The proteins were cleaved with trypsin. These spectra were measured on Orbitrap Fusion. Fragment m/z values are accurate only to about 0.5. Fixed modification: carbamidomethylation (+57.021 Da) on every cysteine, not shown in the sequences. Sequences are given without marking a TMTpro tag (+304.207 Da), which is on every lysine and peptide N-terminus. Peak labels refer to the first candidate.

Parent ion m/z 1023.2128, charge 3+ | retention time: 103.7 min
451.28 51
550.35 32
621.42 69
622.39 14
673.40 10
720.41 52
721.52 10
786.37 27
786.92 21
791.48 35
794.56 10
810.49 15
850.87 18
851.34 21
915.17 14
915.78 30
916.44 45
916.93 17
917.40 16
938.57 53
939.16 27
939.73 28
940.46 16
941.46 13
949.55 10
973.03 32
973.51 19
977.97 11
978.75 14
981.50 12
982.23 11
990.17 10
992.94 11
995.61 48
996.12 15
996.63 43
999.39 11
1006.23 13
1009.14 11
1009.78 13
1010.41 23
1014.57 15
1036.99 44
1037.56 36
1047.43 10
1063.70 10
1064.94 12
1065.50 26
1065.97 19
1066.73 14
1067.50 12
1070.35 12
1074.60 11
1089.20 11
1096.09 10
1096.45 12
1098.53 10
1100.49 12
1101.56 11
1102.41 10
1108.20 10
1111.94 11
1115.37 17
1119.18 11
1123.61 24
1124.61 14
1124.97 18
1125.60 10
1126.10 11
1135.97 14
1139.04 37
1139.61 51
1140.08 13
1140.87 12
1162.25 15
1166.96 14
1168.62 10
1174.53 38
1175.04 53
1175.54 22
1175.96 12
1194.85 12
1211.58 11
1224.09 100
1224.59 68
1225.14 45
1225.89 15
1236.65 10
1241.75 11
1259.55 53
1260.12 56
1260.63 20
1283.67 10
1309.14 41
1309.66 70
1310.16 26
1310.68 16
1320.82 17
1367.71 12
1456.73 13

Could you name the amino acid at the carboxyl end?
Lysine [K].

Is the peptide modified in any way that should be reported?
Negative.

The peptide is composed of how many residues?
Its length is 23 residues.

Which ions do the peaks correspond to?
y1 = 451.28; y2 = 550.35; y3 = 621.42; y3 13C = 622.39; b4 = 673.40; y4 = 720.41; y4 13C = 721.52; b12 2+ = 786.37; y5 = 791.48; b5 = 810.49; b13 2+ = 850.87; y14 2+ = 915.17; b14 2+ = 916.44; y6 = 938.57; b15 2+ = 973.03; y7 = 995.61; b16 2+ = 1036.99; b17 2+ = 1065.50; y8 = 1123.61; y8 13C = 1124.61; b18 2+ = 1139.04; b19 2+ = 1175.04; b20 2+ = 1224.09; y9 = 1236.65; b21 2+ = 1260.12; b22 2+ = 1309.66; y10 = 1367.71; b11 = 1456.73

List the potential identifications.
  VVGIHMQGLGCDEMLQGFAVAVK (firm)

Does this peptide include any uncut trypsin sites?
It has none.

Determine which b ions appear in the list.
b4, b5, b11, b12, b13, b14, b15, b16, b17, b18, b19, b20, b21 and b22.

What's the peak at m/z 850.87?
m/z 850.87: b13 2+, the first 13 residues (VVGIHMQGLGCDE), charge 2+.